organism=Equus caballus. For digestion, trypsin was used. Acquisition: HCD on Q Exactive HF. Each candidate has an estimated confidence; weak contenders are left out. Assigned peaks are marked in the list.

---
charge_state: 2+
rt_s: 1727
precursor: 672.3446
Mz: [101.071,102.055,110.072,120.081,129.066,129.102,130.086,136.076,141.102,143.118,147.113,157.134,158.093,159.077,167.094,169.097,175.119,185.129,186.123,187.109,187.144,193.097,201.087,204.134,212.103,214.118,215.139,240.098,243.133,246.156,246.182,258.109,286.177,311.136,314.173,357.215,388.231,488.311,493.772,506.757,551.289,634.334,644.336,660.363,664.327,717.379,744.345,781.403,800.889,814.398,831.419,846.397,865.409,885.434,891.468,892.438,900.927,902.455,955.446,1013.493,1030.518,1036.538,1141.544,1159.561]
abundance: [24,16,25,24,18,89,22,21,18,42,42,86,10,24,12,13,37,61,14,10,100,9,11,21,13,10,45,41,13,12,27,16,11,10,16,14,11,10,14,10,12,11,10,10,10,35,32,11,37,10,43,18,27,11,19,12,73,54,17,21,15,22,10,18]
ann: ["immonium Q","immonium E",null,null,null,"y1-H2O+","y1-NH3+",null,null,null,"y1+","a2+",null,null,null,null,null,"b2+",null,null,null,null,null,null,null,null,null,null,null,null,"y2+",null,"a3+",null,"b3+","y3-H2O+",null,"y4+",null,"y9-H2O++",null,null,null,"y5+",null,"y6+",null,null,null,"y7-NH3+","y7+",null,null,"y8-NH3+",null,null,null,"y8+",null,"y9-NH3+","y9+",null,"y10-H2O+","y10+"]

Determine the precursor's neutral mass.
Taking the proton mass 1.00728 off the m/z and then multiplying by 2 gives 1342.675 Da.

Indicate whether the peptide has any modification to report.
Yes. Mods: carbamidomethylation on D8.

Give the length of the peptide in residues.
Peptide length = 12 residues.

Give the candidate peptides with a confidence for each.
ALEQANGD[Carbamidomethyl]LEVK (0.90)

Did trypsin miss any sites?
None present.

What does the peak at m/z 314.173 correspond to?
Peak m/z 314.173 -> b3+: the first 3 residues (ALE), charge 1+.

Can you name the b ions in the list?
b2 and b3.